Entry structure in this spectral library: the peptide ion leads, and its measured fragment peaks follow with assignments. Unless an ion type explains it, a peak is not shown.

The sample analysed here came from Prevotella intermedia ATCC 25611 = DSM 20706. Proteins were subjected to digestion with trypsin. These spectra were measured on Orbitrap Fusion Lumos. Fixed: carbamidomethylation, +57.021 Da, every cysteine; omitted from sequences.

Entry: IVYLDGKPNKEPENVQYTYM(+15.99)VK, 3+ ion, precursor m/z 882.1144
```text
- 185.164 / 100 a(2)
- 213.159 / 97 b(2)
- 136.075 / 57 Y immonium
- 376.223 / 53 b(3)
- 1078.517 / 49 y(18)++
- 1217.093 / 32 y(20)++ iso1
- 1046.525 / 32 y(18)-CH4SO++
- 1387.655 / 32 y(11)
- 129.102 / 31 y(1)-H2O
- 249.160 / 30 int(YL-CO)
- 1323.656 / 29 y(11)-CH4SO
- 948.446 / 27 y(7)
- 1184.592 / 24 y(20)-CH4SO++
- 928.950 / 24 y(15)++ iso1
- 1021.004 / 24 y(17)++
- 820.391 / 21 y(6)
- 694.331 / 19 y(11)++
- 928.448 / 19 y(15)++
- 989.006 / 19 y(17)-CH4SO++
- 756.390 / 18 y(6)-CH4SO
- 1135.056 / 18 y(19)++
- 657.328 / 17 y(5)
- 811.399 / 16 y(20)+++
- 1216.596 / 15 y(20)++
- 1070.009 / 15 y(18)-NH3++
- 341.145 / 14 int(PEN)
- 884.450 / 13 y(7)-CH4SO
- 469.238 / 13 int(PNKE)
- 593.329 / 13 y(5)-CH4SO
- 277.154 / 13 int(YL)
- 263.138 / 13 int(VY)
- 186.123 / 13 int(GK)
- 1239.670 / 12 b(11)-H2O
- 414.235 / 12 int(LDGK)
- 896.446 / 12 y(15)-CH4SO++
- 1162.570 / 11 y(9) iso1
- 1856.893 / 11 y(15) iso1
- 492.283 / 11 y(4)-CH4SO
- 1161.565 / 11 y(9)
- 393.217 / 11 y(3)
- 147.113 / 10 y(1)
- 392.181 / 10 int(YLD)
- 662.330 / 10 y(11)-CH4SO++
- 1200.083 / 10 b(20)++
- 212.102 / 9 int(PN)
- 329.217 / 9 y(3)-CH4SO
- 246.181 / 9 y(2)
- 1855.895 / 9 y(15)
- 340.198 / 8 int(KPN)
- 301.150 / 8 int(DGK)
- 235.144 / 7 int(VY-CO)
- 919.935 / 7 y(15)-NH3++
- 227.102 / 6 int(EP)
- 130.086 / 5 y(1)-NH3
```
How sure: almost certain, 99%

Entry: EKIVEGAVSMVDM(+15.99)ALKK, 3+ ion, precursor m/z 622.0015
```text
- 129.102 / 100 y(1)-H2O
- 1038.530 / 92 y(9)
- 240.134 / 88 b(2)-H2O
- 721.391 / 58 y(6)
- 747.388 / 57 y(14)++
- 820.458 / 56 y(7)
- 355.197 / 39 b(7)-H2O++
- 803.929 / 34 y(15)++
- 974.531 / 33 y(9)-CH4SO
- 371.229 / 32 b(3)
- 951.499 / 32 y(8)
- 727.397 / 31 b(7)
- 615.998 / 29 precursor-H2O+++
- 147.112 / 28 y(1)
- 756.461 / 28 y(7)-CH4SO
- 697.855 / 26 y(13)++
- 185.164 / 25 int(IV-CO)
- 353.217 / 23 b(3)-H2O
- 185.128 / 23 int(AL)
- 357.176 / 22 int(VEGA)
- 519.769 / 22 y(9)++
- 258.144 / 21 b(2)
- 1137.596 / 21 y(10)
- 633.333 / 20 y(12)++
- 275.207 / 19 y(2)
- 606.363 / 19 y(5)
- 213.160 / 18 int(IV)
- 1265.660 / 16 y(12)
- 130.086 / 15 y(1)-NH3
- 887.506 / 15 y(8)-CH4SO
- 258.108 / 14 int(EGA)
- 715.391 / 14 y(14)-CH4SO++
- 157.133 / 14 int(AL-CO)
- 229.118 / 13 int(VE)
- 104.052 / 13 M immonium
- 452.287 / 13 b(4)-H2O
- 913.495 / 12 b(9)
- 657.394 / 12 y(6)-CH4SO
- 895.485 / 11 b(9)-H2O
- 1394.696 / 11 y(13)
- 579.321 / 11 y(16)+++ iso1
- 459.329 / 11 y(4)
- 201.123 / 11 int(VE-CO)
- 542.368 / 9 y(5)-CH4SO
- 638.350 / 9 b(6)-H2O
- 470.295 / 9 b(4)
- 933.480 / 8 y(8)-H2O
- 228.134 / 7 int(GAV)
- 826.467 / 7 b(8)
- 578.988 / 7 y(16)+++
```
How sure: almost certain, 99%